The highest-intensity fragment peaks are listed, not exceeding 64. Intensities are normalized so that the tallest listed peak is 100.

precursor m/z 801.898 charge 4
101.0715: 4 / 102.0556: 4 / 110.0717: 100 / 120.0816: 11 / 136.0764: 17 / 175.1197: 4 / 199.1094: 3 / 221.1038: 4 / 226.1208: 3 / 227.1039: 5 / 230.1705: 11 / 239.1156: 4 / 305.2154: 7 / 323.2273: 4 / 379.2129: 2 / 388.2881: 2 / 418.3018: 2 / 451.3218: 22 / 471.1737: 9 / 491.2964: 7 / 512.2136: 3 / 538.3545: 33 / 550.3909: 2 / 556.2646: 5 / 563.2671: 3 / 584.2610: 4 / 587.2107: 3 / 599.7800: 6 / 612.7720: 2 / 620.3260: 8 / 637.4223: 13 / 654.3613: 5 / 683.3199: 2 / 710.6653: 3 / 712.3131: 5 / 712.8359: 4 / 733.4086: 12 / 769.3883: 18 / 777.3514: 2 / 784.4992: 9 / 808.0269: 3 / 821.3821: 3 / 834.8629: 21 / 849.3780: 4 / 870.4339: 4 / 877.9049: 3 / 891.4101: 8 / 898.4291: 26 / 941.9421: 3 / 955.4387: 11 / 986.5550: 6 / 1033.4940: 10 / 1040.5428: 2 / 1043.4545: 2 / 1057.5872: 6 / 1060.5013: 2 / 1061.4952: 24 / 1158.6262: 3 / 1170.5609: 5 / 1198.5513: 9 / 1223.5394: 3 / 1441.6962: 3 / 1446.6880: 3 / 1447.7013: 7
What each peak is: imm H = 110.0717 | y2 = 538.3545 | b4 = 898.4291 | b5 = 1061.4952 | y1 = 451.3218 | b10^2+ = 834.8629 | b3 = 769.3883 | imm Y = 136.0764 | y3 = 637.4223 | b12^2+ = 955.4387 | imm F = 120.0816 | a5 = 1033.4940 | internal PEED = 471.1737 | b6 = 1198.5513 | y4 = 784.4992 | b11^2+ = 891.4101 | cleaved tag = 305.2154 | b1 = 491.2964 | y7 = 1057.5872 | y6 = 986.5550 | b6^2+ = 599.7800 | a6 = 1170.5609 | internal PEEDLQ = 712.3131 | b2 = 654.3613 | internal PE = 227.1039 | internal PEEDL = 584.2610 | a4 = 870.4339 | imm Q = 101.0715 | internal HT = 239.1156 | b8^2+ = 712.8359 | internal HT-18 = 221.1038 | imm E = 102.0556 | y8 = 1158.6262 | internal PE-28 = 199.1094 | internal LQH = 379.2129 | b9^2+ = 777.3514
Leading candidate: (+304.21)-WYDEYHPEEDLQHTASDFVSK(+304.21) 0.99
Molecular formula: C133[13C]14H208N30[15N]4O46
Calculated monoisotopic mass: 3203.5333 Da
Matched intensity: 80%
Bond coverage: 18 of 20
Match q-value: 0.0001
Protein match: Peroxisomal targeting signal 1 receptor (Pex5, O09012)
Residues: 185-205
Organism: Mus musculus
Neutral mass: 3203.563 Da

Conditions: The sample originates from Mus musculus. Conditions of this sample: material: medial prefrontal cortex. Protease: trypsin. What were the spectra measured on? Orbitrap Fusion Lumos.